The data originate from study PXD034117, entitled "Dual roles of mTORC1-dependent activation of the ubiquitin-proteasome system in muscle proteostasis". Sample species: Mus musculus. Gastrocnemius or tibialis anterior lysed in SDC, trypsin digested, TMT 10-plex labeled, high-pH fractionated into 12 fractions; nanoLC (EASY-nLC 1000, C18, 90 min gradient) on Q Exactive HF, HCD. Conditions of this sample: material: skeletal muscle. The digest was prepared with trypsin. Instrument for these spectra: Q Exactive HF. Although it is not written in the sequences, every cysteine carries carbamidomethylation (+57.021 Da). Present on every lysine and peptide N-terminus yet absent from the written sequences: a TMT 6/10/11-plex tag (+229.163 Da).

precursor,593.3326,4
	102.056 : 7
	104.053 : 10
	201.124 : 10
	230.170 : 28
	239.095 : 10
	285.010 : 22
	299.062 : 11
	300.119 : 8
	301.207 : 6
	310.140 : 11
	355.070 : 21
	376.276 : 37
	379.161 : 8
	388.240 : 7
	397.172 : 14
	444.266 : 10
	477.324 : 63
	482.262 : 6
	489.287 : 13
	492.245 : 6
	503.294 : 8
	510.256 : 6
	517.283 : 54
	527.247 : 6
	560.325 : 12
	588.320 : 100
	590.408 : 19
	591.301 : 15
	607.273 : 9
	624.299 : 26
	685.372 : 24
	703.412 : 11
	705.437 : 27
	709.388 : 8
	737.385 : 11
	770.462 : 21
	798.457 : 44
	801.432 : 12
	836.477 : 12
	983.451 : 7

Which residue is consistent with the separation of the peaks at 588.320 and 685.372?
It works out to 97.052, which fits proline (P) (residue mass 97.053).

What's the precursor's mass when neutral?
With 1.00728 as the proton mass, (m/z − 1.00728) × 4 = 2369.301 Da.

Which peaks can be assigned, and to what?
y1 (376.276), y2 (477.324), y3 (590.408), y4 (705.437), y5 (836.477), b1 (301.207), b2 (388.240), b3 (517.283), b4 (588.320), b5 (685.372), b6 (798.457), a3 (489.287), a4 (560.325), a6 (770.462), internal SL (201.124), internal PDS (300.119), internal PPD (310.140), internal PPDS (397.172), internal PPDSL (510.256), internal PDSLN (527.247), internal PPDSLN (624.299), Imm-E (102.056), Imm-M (104.053), tag ion (230.170)

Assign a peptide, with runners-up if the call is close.
ASEAPLPPDSLNIMDITK [confident]

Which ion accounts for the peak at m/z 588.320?
m/z 588.320: b4, the first 4 residues (ASEA), charge 1+.

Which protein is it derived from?
Titin (Ttn, A2ASS6), residues 22750 to 22767.

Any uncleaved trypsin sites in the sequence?
Missed cleavages: none.